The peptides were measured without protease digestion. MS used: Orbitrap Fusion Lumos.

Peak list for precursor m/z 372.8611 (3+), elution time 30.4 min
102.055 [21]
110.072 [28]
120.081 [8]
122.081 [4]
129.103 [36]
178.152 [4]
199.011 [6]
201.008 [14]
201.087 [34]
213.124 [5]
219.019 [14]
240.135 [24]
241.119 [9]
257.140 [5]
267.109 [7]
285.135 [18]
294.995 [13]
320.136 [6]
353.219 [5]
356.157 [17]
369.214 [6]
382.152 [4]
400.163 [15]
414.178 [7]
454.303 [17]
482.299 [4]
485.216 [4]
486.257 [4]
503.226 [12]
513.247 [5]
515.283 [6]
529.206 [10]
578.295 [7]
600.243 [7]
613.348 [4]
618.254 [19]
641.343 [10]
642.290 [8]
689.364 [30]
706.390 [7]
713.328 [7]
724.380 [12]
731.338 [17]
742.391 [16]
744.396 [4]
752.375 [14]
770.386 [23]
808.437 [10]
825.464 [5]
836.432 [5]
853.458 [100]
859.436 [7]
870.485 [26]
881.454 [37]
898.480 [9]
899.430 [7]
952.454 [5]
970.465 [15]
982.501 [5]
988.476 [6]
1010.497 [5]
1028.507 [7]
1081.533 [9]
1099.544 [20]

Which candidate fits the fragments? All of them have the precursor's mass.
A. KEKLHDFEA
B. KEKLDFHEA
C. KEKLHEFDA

B fits best.

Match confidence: almost certain, 99%
Explained peaks: 102.06 [immonium E]; 110.07 [immonium H]; 120.08 [immonium F]; 201.09 [y2-18]; 240.14 [b2-18]; 241.12 [b2-17]; 356.16 [y3]; 369.21 [b3-17]; 400.16 [internal DFH]; 414.18 [internal FHE]; 482.30 [b4-17]; 485.22 [y4-18]; 486.26 [internal EKLD]; 503.23 [y4]; 513.25 [internal LDFH]; 529.21 [internal DFHE]; 600.24 [y5-18]; 618.25 [y5]; 713.33 [y6-18]; 731.34 [y6]; 744.40 [b6-17]; 859.44 [y7]; 870.49 [a7]; 881.45 [b7-17]; 898.48 [b7]; 970.47 [y8-18]; 988.48 [y8]; 1010.50 [b8-17]